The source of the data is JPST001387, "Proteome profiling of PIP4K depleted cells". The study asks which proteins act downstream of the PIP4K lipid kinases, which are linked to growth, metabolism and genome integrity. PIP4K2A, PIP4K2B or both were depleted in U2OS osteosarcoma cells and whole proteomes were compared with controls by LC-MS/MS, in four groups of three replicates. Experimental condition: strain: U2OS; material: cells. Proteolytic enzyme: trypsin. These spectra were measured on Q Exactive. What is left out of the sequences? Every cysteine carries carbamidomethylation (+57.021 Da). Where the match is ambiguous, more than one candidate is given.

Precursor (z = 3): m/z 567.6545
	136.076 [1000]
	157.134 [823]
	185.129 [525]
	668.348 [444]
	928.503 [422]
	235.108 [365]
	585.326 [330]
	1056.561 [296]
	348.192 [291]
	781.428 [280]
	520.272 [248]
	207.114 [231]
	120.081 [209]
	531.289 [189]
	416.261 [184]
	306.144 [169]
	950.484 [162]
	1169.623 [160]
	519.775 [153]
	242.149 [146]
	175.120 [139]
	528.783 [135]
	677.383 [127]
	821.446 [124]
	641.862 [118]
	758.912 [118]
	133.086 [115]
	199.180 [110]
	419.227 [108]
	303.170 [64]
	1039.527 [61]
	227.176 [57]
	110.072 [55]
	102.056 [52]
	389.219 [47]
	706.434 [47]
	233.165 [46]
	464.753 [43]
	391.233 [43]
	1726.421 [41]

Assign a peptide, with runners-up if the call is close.
LAYAIIQFLHDQLR
Probability: 99%
Other possibilities: none found

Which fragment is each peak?
| m/z | ion |
|---|---|
| 136.076 | immonium Y |
| 157.134 | a2 |
| 185.129 | b2 |
| 668.348 | y5 |
| 928.503 | y7 |
| 235.108 | internal AY |
| 585.326 | y9++ |
| 1056.561 | y8 |
| 348.192 | b3 |
| 781.428 | y6 |
| 520.272 | y8-NH3++ |
| 207.114 | internal AY-CO |
| 120.081 | immonium F |
| 531.289 | y4 |
| 416.261 | y3 |
| 306.144 | internal AYA |
| 519.775 | y8-H2O++ |
| 242.149 | internal IQ |
| 175.120 | y1 |
| 528.783 | y8++ |
| 677.383 | y11++ |
| 641.862 | y10++ |
| 758.912 | y12++ |
| 199.180 | internal II-CO |
| 419.227 | b4 |
| 1039.527 | y8-NH3 |
| 227.176 | internal II |
| 110.072 | immonium H |
| 389.219 | internal IQF |
| 464.753 | y7++ |
| 391.233 | a4 |

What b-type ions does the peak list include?
b2, b3 and b4.

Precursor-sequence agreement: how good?
The calculated m/z is 567.6543, so the error is +0.4 ppm.

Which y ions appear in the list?
y1, y3, y4, y5, y6, y7, y8, y9, y10, y11 and y12.

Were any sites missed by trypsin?
No site was missed.